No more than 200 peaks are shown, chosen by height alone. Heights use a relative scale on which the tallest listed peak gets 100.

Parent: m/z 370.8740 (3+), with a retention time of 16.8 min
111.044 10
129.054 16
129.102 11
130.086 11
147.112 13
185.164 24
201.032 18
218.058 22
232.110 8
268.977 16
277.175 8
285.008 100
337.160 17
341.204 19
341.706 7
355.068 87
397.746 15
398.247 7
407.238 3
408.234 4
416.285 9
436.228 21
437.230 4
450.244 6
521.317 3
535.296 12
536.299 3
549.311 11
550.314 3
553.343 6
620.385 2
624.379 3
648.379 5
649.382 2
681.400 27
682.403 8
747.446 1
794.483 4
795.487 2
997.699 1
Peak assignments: 147.112 y1 +K; 416.285 y4 +AVV; 553.343 y5 +H; 277.175 y5²⁺; 624.379 y6 +A; 681.400 y7 +G; 341.204 y7²⁺; 794.483 y8 +L; 397.746 y8²⁺; 218.058 b2 +GC(+57.02); 129.102 y1-H2O; 130.086 y1-NH3; 337.160 internal GAHA; 407.238 internal HAVV; 341.706 y7²⁺ M+1; 398.247 y8²⁺ M+1; 682.403 y7 M+1; 795.487 y8 M+1
Proposed peptide: GC(+57.02)VLGAHAVVK
Probability: 0.99
PTMs: carbamidomethylation on C2; Chemical formula: C48H83N15O13S; Precursor error: -1.2 ppm; Intensity explained: 35%; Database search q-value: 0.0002; Taxon: Mycolicibacterium smegmatis; Measured neutral mass: 1109.600 Da; Order taken from the database: G1-C2, A8-V10

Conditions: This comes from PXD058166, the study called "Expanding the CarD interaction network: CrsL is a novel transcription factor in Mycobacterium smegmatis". Species: Mycolicibacterium smegmatis. The sample: material: cells; genotype: wild type (untagged); time: stationary phase (24 h); medium: Middlebrook 7H9 with 0.2% glycerol and 0.05% Tween 80; extract: anti-FLAG immunoprecipitation eluate. Enzymatic digestion was performed using trypsin. Tandem mass spectra were obtained on Orbitrap Fusion Lumos by means of HCD fragmentation.